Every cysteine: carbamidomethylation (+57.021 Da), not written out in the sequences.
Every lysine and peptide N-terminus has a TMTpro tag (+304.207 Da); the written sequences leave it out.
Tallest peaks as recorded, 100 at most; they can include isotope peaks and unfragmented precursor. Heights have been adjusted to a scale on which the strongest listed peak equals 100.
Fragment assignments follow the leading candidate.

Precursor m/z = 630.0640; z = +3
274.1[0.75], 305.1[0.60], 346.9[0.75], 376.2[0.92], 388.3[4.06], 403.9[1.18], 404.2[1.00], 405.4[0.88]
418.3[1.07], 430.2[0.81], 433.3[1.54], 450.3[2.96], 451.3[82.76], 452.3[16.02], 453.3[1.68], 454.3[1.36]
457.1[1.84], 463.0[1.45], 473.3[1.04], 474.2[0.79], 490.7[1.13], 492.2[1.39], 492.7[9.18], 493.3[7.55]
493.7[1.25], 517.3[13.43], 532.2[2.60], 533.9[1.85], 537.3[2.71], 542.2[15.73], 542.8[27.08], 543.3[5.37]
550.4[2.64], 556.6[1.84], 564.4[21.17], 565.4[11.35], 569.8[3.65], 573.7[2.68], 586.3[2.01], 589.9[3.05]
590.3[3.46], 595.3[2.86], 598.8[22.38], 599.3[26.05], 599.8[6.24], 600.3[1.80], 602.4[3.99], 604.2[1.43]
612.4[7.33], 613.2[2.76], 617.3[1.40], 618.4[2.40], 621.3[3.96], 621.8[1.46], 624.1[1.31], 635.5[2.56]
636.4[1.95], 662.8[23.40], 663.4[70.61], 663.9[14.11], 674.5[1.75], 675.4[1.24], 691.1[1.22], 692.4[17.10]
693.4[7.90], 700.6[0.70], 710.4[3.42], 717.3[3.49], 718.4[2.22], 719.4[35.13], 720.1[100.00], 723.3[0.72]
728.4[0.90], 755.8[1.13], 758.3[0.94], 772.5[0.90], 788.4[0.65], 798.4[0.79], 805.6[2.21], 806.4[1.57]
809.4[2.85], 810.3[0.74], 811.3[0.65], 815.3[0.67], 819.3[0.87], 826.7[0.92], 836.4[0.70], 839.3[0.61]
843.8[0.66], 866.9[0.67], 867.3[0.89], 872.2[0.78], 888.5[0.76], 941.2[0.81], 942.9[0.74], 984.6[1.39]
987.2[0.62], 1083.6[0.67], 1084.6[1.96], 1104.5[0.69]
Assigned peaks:
y1 +K: 451.3
y2 +L: 564.4
y3 +A: 635.5
y4 +G: 692.4
y5 +L: 805.6
y9++: 586.3
b4: 717.3
b7++ +PVA: 492.7
b8++ +V: 542.8
b9++ +L: 599.3
b11++ +GA: 663.4
b12++ +L: 719.4
b9-H2O++: 589.9
b12-H2O++: 710.4
y1 13C: 452.3
y4 13C: 693.4
Rank 1: SPEVPVAVLGALK
Assignment confidence: 99%
Modified residues: only the fixed ones
Elemental formula: C75[13C]14H152N16[15N]4O23
Calculated monoisotopic mass: 1887.1690 Da
Share of listed intensity explained: 50%
Bond coverage: 7 of 12
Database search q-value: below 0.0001
Observed mass: 1887.170 Da
Order not shown by the fragments: S1-V4, P5-A7

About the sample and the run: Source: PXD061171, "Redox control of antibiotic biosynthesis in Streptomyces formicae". Source species: Streptomyces formicae. Sample details: material: whole-cell biomass; medium: SFM agar; time: 5 days growth. Cleavage enzyme: trypsin. Mass spectrometer: Orbitrap Eclipse. Fragmentation method: CID. The fragment scans are low resolution (about ±0.5 m/z).